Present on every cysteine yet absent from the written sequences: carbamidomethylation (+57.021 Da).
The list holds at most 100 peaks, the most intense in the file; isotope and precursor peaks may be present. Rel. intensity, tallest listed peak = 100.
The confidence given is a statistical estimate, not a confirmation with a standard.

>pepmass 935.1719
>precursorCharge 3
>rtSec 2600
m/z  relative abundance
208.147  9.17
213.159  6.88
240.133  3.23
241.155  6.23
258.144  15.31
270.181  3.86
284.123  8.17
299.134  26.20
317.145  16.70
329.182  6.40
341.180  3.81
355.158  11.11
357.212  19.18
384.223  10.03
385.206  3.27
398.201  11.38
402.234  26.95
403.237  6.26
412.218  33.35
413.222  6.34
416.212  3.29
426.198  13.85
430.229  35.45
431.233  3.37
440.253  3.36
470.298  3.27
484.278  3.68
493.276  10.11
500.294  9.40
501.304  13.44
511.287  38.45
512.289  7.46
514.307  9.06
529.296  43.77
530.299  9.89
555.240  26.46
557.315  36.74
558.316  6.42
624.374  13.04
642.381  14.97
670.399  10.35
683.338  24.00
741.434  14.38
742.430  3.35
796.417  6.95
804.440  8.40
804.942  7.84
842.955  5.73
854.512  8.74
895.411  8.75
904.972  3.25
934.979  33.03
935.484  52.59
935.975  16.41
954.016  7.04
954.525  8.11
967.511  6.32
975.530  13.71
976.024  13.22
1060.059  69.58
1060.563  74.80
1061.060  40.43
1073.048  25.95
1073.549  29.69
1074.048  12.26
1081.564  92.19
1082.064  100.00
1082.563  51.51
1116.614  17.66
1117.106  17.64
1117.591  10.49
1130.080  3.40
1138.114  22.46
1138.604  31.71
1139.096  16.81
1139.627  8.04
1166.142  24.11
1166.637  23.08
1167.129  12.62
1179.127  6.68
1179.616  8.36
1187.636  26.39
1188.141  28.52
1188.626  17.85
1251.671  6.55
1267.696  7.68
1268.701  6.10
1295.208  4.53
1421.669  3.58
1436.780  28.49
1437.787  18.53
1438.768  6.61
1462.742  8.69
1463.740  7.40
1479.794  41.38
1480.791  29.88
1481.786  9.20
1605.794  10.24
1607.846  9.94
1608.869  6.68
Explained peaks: y4 at 500.29; y5 +G at 557.32; y6 +I at 670.40; y7 +A at 741.43; y8 +L at 854.51; y12 at 1267.70; y14 +PD at 1479.79; y15 2+ +K at 804.44; y19 2+ at 975.53; y21 2+ +PD at 1081.56; y22 2+ +I at 1138.11; y23 2+ +V at 1187.64; b4 at 317.15; b5 +I at 430.23; b6 +V at 529.30; b7 +I at 642.38; y14-NH3 at 1462.74; y21-NH3 2+ at 1073.05; y23-NH3 2+ at 1179.13; b4-H2O at 299.13; b5-H2O at 412.22; b6-H2O at 511.29; b7-H2O at 624.37; a5 at 402.23; a6 at 501.30; int IV at 213.16; int EK-H2O at 240.13; int EK at 258.14; int GIV at 270.18; int PDA at 284.12; int AEK at 329.18; int KPD at 341.18; int PDAA at 355.16; int SGIV at 357.21; int PDAAA at 426.20; int PDAAAE at 555.24; a5 13C at 403.24; b5-H2O 13C at 413.22; b5 13C at 431.23; b6-H2O 13C at 512.29; b6 13C at 530.30; y5 13C at 558.32; y15 2+ 13C at 804.94; y19 2+ 13C at 976.02; y21-NH3 2+ 13C at 1073.55; y21-NH3 2+ 13C2 at 1074.05; y21 2+ 13C at 1082.06; y21 2+ 13C2 at 1082.56; y23 2+ 13C at 1188.14; y12 13C at 1268.70; y14-NH3 13C at 1463.74; y14 13C at 1480.79; y14 13C2 at 1481.79
Match: TASGIVIPDAAAEKPDQGEVLAIGPGK(+43.01)R
How sure: toss-up
Other possibilities: none
Precursor neutral mass: 2802.494 Da

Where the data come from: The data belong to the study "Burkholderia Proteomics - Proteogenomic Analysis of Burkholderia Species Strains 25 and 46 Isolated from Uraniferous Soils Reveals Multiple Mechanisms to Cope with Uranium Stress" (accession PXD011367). Taxon: Burkholderia sp. H5.7(2011). Sample details: strain: SRS-46; genome: SAMN08567954; material: cells; treatment: untreated (no uranium); dose: 0 µM uranium; time: 1 day; medium: 4 M medium with 0.04% yeast extract. Cleavage enzyme: trypsin. Instrument: Q Exactive.